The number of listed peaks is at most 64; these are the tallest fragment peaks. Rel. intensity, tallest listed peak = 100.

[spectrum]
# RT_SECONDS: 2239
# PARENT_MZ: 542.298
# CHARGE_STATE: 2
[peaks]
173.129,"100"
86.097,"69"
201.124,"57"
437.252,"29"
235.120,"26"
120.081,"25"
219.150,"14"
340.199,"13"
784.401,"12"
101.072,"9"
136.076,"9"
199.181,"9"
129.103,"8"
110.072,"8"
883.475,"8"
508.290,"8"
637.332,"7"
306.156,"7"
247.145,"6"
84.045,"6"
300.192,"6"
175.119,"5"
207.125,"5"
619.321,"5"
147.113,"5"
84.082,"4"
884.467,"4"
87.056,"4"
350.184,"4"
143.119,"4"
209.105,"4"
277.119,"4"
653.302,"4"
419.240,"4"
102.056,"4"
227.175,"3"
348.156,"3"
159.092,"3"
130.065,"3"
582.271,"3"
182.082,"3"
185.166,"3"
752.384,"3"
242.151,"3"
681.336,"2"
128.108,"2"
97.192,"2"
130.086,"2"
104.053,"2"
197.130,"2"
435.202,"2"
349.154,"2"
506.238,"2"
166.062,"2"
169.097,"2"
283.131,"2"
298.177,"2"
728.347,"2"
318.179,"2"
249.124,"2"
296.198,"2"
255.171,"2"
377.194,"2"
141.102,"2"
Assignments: y3 +HAL at 340.20, y4 +P at 437.25, y5 +A at 508.29, y6 +E at 637.33, y7 +F at 784.40, y8 +V at 883.48, b2 +SI at 201.12, b3 +V at 300.19, y4-H2O at 419.24, y6-H2O at 619.32, a2 at 173.13, int AP-CO at 141.10, int AP at 169.10, int PH-CO at 207.13, int HA at 209.11, int VF-CO at 219.15, int PH at 235.12, int VF at 247.15, int FE-CO at 249.12, int FE at 277.12, int APH at 306.16, int FEA at 348.16, int APHA at 377.19, int EAPH at 435.20, imm. E-H2O at 84.05, imm. L/I at 86.10, imm. E at 102.06, imm. H at 110.07, imm. F at 120.08
Potential peptides:
1. SIVFEAPHAL | 99%
Modifications: none
Chemical formula: C51H78N12O14
Monoisotopic mass: 1082.5760 Da
Intensity explained: 78%
Source protein: Apolipophorins (Q9U943)
Observed mass: 1082.581 Da

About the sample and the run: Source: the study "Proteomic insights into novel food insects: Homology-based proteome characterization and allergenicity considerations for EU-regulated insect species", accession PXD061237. Experimental condition: material: dried whole insect powder. The protease used was trypsin. The instrument in this experiment was Q Exactive HF.